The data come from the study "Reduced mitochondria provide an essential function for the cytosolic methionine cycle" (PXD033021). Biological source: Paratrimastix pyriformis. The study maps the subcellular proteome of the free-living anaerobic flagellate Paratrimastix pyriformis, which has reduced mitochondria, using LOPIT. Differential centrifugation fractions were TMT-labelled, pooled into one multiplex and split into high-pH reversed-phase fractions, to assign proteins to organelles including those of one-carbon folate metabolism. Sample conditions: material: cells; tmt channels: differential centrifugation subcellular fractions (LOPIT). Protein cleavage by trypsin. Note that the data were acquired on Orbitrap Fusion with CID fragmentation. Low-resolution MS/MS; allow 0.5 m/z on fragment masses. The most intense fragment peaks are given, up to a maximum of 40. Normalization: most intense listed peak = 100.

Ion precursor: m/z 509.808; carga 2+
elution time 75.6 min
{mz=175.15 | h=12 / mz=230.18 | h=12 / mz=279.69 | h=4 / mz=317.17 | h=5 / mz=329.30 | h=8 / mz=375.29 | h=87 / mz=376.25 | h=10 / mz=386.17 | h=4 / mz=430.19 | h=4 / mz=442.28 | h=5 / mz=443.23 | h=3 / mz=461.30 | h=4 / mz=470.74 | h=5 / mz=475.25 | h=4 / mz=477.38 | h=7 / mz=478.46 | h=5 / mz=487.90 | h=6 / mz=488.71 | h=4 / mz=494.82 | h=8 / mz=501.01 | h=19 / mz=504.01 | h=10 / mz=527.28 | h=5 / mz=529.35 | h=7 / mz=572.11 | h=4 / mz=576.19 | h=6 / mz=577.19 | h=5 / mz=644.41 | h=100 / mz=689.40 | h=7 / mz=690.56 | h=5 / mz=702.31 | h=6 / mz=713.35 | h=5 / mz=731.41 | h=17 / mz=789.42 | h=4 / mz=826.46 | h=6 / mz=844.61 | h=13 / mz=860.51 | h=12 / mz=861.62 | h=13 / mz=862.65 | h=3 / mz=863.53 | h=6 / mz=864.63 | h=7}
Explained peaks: 175.15 y1+ +R | 375.29 y3+ +SI | 317.17 b1+ +(+229.16)-S | 430.19 b2+ +L | 529.35 b3+ +V | 644.41 b4+ +D | 731.41 b5+ +S | 844.61 b6+ +I | 713.35 b5-H2O+ | 826.46 b6-H2O+ | 501.01 precursor-H2O++ | 376.25 y3+ iso1
Potential peptides:
1. (+229.16)-SLVDSIR - 98%
Elemental formula: C41[13C]4H80N11[15N]O14 | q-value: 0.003 | Precursor neutral mass: 1017.601 Da | Order not fixed by the main ion series: none